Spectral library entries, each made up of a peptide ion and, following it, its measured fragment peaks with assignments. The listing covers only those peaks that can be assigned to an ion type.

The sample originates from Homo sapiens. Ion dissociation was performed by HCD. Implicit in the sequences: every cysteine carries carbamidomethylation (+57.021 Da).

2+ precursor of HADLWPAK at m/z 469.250
110.072	100	immonium H
129.103	59	y1-18
130.087	37	y1-17
141.103	15	int(PA-28)
147.114	53	y1
159.092	22	immonium W
169.098	11	int(PA)
181.110	22	a2
200.141	6	y2-18
201.125	12	y2-17
209.104	37	b2
218.151	26	y2
306.122	17	b3-18
312.152	18	b5^2
315.204	98	y3
324.131	29	b3
409.223	6	a4
437.215	43	b4
501.284	6	y4
595.301	23	a5
614.369	10	y5
623.294	75	b5
729.397	19	y6
791.390	6	b7
800.431	25	y7
Reliability: confident, 99%

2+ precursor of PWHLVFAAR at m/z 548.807
110.072	33	immonium H
120.081	6	immonium F
158.092	3	y1-17
159.092	9	immonium W
175.119	13	y1
223.155	14	int(HL-28)
224.118	2	y4-17^2
229.129	3	y2-17
246.157	2	y2
251.150	20	int(HL)
256.144	32	a2
266.129	2	b2-18
284.139	21	b2
296.150	1	int(WH-28)
300.166	3	y3-17
317.193	5	y3
324.146	12	int(WH)
350.219	4	int(HLV)
407.240	60	y7^2
421.199	23	b3
447.238	5	y4-17
464.261	25	y4
491.766	15	y8-17^2
497.284	1	int(HLVF)
500.280	12	y8^2
506.286	2	a4
534.286	5	b4
539.800	2	parent-18^2
546.303	2	y5-17
563.330	75	y5
633.353	3	b5
676.414	95	y6
796.445	4	y7-17
813.472	100	y7
999.549	11	y8
Reliability: confident, 99%

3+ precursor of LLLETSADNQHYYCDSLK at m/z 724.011
101.071	11	immonium Q
102.055	9	immonium E
110.072	44	immonium H
129.102	49	y1-18
130.086	21	y1-17
136.076	30	immonium Y
147.113	36	y1
173.129	9	int(SL-28)
199.181	100	a2
201.124	9	int(SL)
215.139	23	int(LE-28)
227.176	68	b2
243.133	21	int(LE)
260.196	12	y2
347.229	16	y3
622.283	11	y5
664.295	8	y10^2
757.318	10	y12^2
785.351	20	y6
800.827	16	y13^2
842.352	7	y14-18^2
851.360	26	y14^2
906.882	11	y15-18^2
915.881	15	y15^2
948.412	23	y7
972.429	20	y16^2
1085.467	17	y8
Reliability: confident, 99%